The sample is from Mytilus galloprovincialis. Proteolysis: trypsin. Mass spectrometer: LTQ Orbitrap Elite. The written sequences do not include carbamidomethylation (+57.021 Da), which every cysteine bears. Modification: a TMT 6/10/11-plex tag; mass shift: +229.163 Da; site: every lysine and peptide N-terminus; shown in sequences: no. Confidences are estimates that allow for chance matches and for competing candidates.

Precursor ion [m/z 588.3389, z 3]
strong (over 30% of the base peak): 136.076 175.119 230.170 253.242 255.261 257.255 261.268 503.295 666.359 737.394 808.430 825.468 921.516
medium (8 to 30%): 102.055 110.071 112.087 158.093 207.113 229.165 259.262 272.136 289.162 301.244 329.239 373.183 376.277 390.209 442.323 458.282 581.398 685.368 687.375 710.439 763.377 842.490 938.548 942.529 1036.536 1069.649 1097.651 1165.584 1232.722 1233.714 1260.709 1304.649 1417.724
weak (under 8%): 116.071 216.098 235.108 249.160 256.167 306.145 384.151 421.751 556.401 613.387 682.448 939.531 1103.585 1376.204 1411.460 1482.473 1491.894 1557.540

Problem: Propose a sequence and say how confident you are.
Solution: VIREDIAAYITNR (confidence 0.99)

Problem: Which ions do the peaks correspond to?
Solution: [(136.076, "immonium Y"), (825.468, "b_5-NH3+"), (921.516, "y_8+"), (808.430, "y_7+"), (175.119, "y_1+"), (737.394, "y_6+"), (230.170, "cleaved tag"), (503.295, "y_4+"), (666.359, "y_5+"), (1097.651, "b_8+"), (1165.584, "y_10+"), (329.239, "b_1+"), (390.209, "y_3+"), (1260.709, "b_9+"), (581.398, "b_3-NH3+"), (442.323, "b_2+"), (373.183, "y_3-NH3+"), (1304.649, "y_11-NH3+"), (112.087, "immonium R-NH3"), (272.136, "y_2-NH3+"), (158.093, "y_1-NH3+"), (842.490, "b_5+"), (1036.536, "y_9+"), (1232.722, "a_9+"), (710.439, "b_4-NH3+"), (289.162, "y_2+"), (207.113, "int. AY-CO"), (102.055, "immonium E"), (301.244, "a_1+"), (1069.649, "a_8+"), (938.548, "b_6-NH3+"), (216.098, "int. TN"), (421.751, "b_5++"), (235.108, "int. AY"), (256.167, "int. IAA"), (306.145, "int. AAY")]

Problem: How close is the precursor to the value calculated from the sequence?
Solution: The theoretical value, m/z 588.3386, yields a relative error of +0.5 ppm.

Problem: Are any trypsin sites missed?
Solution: Cleavage did not occur after R3; the total is 1.